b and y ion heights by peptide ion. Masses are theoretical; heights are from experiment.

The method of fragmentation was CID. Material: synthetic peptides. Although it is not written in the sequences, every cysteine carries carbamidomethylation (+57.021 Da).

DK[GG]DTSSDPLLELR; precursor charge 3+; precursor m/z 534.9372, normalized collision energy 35
175.119  4 <y1>
265.668  4 <y4(2+)>
288.203  34 <y2>
322.211  3 <y5(2+)>
331.143  2 <b5(2+)>
358.172  8 <b2>
370.737  100 <y6(2+)>
374.659  1 <b6(2+)>
417.246  36 <y3>
428.250  13 <y7(2+)>
432.173  26 <b7(2+)>
471.766  10 <y8(2+)>
473.199  6 <b3>
480.699  18 <b8(2+)>
515.282  11 <y9(2+)>
530.330  12 <y4>
565.806  2 <y10(2+)>
574.247  4 <b4>
593.783  27 <b10(2+)>
623.320  7 <y11(2+)>
643.414  12 <y5>
658.304  9 <b11(2+)>
661.279  8 <b5>
714.846  3 <b12(2+)>
740.466  31 <y6>
744.389  3 <y12(2+)>
748.311  6 <b6>
855.493  2 <y7>
863.338  40 <b7>
1073.475  4 <b9>

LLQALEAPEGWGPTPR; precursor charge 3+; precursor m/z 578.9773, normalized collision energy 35
175.119  1 <y1>
227.175  15 <b2>
355.234  9 <b3>
357.190  1 <y6(2+)>
385.701  2 <y7(2+)>
426.271  7 <b4>
450.222  2 <y8(2+)>
470.272  7 <y4>
498.749  8 <y9(2+)>
527.294  8 <y5>
534.267  9 <y10(2+)>
539.355  15 <b5>
598.788  8 <y11(2+)>
655.330  12 <y12(2+)>
668.398  20 <b6>
690.849  32 <y13(2+)>
713.373  1 <y6>
739.435  15 <b7>
754.878  100 <y14(2+)>
770.394  2 <y7>
811.420  8 <y15(2+)>
965.530  4 <b9>
996.490  2 <y9>
1022.552  5 <b10>
1208.631  2 <b11>
1265.652  1 <b12>

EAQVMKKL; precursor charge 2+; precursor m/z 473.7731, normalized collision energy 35
201.087  9 <b2>
260.197  54 <y2>
309.704  2 <y5(2+)>
329.146  20 <b3>
344.178  2 <b6(2+)>
373.733  34 <y6(2+)>
388.292  61 <y3>
408.226  100 <b7(2+)>
409.252  49 <y7(2+)>
428.214  14 <b4>
519.332  59 <y4>
559.254  15 <b5>
618.401  49 <y5>
687.349  8 <b6>
746.459  18 <y6>
815.444  29 <b7>
817.496  6 <y7>